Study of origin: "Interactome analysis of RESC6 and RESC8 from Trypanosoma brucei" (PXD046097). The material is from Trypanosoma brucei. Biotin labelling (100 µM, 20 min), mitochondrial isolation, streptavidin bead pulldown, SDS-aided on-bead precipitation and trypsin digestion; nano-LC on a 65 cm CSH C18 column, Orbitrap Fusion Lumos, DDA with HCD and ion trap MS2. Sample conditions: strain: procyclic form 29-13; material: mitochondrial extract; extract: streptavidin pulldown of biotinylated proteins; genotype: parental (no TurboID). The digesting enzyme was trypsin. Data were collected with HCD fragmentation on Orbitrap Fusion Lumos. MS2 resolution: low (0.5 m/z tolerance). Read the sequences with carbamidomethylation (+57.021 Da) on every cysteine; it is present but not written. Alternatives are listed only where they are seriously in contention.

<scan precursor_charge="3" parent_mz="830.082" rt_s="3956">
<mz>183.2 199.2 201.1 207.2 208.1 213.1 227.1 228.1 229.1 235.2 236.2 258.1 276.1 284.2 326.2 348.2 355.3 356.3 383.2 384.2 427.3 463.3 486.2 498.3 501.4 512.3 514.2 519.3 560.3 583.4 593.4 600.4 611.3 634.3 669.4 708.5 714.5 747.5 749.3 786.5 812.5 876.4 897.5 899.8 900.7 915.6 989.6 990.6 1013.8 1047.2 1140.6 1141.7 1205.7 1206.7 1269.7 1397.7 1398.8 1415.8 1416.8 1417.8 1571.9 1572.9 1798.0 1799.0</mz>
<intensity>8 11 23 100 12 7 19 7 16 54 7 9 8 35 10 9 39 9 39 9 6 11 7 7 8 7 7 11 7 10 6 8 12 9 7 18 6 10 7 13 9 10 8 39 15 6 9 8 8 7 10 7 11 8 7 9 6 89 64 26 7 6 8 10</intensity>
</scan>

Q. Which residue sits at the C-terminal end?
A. That is lysine (K).

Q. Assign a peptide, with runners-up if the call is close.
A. SFLDPMPEGVPLSELELDKDEK (99%)

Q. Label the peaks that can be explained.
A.
  276.1 y2 +EK
  519.3 y4 +KD
  634.3 y5 +D
  747.5 y6 +L
  876.4 y7 +E
  989.6 y8 +L
  1205.7 y10 +SE
  1415.8 y12 +PL
  708.5 y12 2+
  1571.9 y14 +GV
  786.5 y14 2+
  1798.0 y16 +PE
  899.8 y16 2+
  600.4 y16 3+
  1013.8 y18 2+ +PM
  714.5 y19 3+ +D
  235.2 b2 +SF
  348.2 b3 +L
  463.3 b4 +D
  560.3 b5 +P
  258.1 y2-H2O
  501.4 y4-H2O
  1397.7 y12-H2O
  207.2 a2
  1206.7 y10 13C
  1398.8 y12-H2O 13C
  1416.8 y12 13C
  1572.9 y14 13C
  1799.0 y16 13C

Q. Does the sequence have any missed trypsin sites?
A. The peptide has 1, after K19.

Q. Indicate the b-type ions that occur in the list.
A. b2, b3, b4 and b5.

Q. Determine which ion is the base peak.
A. The ion observed at m/z 207.2 is a2. It represents the first 2 residues (SF), charge 1+, minus CO.